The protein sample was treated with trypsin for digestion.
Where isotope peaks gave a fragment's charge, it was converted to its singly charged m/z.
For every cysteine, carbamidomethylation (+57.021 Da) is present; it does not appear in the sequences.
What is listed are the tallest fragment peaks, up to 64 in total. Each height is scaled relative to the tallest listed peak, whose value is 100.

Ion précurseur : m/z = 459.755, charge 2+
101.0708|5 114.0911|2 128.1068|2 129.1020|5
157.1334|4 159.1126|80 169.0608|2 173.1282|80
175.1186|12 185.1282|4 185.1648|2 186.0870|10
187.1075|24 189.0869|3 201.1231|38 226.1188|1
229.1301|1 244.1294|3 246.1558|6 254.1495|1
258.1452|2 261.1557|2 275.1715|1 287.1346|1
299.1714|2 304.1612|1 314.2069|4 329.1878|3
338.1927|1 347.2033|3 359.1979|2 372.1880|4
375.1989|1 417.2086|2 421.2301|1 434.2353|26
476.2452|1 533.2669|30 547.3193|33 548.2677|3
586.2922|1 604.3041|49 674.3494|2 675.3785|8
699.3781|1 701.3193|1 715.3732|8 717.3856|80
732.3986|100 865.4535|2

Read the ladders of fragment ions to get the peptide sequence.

The neutral mass calculated from the precursor m/z 459.755 and charge 2+ is 917.495 Da.

y ions: C-terminus first, starting mass water plus a proton (19.018):
y1 175.1186: +156.1008 = R
y2 246.1558: +71.0372 = A
y3 347.2033: +101.0475 = T
y4 434.2353: +87.0320 = S
y5 547.3193: +113.0840 = L/I
y6 675.3785: +128.0592 = Q
y7 732.3986: +57.0201 = G
MH+ exceeds the last y ion by 186.10, corresponding to maybe S + V; order not shown

b ions, from the N-terminus, starting at a proton (1.007):
b2 187.1075: +186.1002 = maybe S + V; order not shown
b3 244.1294: +57.0219 = G
b4 372.1880: +128.0586 = Q

Partial sequence: <186.1002>GQLSTAR. L is written for L/I.

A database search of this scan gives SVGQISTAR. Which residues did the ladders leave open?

SV accounts for the 186.1002 gap (calc. 186.100).
Whole peptide: calculated 917.493 Da, measured 917.495.

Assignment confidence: 0.99
Matched peaks:
101.0708	imm Q
159.1126	a2
173.1282	int IS-CO
175.1186	y1
186.0870	int GQ
187.1075	b2
189.0869	int ST
201.1231	int IS
226.1188	b3-H2O
229.1301	y2-NH3
244.1294	b3
246.1558	y2
299.1714	int GQI
338.1927	y6(2+)
347.2033	y3
372.1880	b4
417.2086	y4-NH3
434.2353	y4
547.3193	y5
675.3785	y6
715.3732	y7-NH3
732.3986	y7